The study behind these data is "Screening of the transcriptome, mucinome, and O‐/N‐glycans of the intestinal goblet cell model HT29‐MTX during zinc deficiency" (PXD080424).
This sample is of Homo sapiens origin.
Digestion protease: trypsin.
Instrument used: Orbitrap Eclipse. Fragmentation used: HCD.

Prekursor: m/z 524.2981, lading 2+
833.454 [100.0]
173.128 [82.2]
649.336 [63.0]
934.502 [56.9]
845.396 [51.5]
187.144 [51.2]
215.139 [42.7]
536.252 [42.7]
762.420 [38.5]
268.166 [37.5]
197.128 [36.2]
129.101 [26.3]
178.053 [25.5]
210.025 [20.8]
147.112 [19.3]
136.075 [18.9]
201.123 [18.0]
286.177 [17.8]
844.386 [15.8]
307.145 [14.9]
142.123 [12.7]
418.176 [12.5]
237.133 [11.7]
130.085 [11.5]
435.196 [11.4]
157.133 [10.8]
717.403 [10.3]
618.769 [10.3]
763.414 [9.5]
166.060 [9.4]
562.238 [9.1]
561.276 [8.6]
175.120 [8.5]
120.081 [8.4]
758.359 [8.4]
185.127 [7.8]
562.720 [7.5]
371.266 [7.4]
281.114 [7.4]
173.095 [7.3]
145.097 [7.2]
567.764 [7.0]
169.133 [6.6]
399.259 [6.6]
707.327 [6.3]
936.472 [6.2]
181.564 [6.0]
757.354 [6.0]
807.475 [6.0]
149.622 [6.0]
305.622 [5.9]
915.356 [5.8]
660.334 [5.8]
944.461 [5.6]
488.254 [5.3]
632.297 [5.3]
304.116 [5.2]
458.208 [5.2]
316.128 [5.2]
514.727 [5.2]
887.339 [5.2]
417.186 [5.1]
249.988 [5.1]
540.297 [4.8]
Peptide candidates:
1) ITAIITQGCK 99%
Elemental formula: C45H82N12O14S | Monoisotopic mass: 1046.5794 Da | Precursor mass error: +2.1 ppm | Share of listed intensity explained: 56% | Backbone bonds with an ion: 8 of 9 | From protein: Coagulation factor V (F5, P12259) | Position in protein: 2133-2142 | Organism: Homo sapiens
Peak labels: 147.112 -> y_1+; 307.145 -> y_3+; 435.196 -> y_4+; 536.252 -> y_5+; 649.336 -> y_6+; 762.420 -> y_7+; 833.454 -> y_8+; 934.502 -> y_9+; 215.139 -> b_2+; 286.177 -> b_3+; 399.259 -> b_4+; 129.101 -> y_1-H2O+; 130.085 -> y_1-NH3+; 418.176 -> y_4-NH3+; 632.297 -> y_6-NH3+; 197.128 -> b_2-H2O+; 268.166 -> b_3-H2O+; 187.144 -> a_2+; 371.266 -> a_4+; 157.133 -> internal-AI-CO; 185.127 -> internal-AI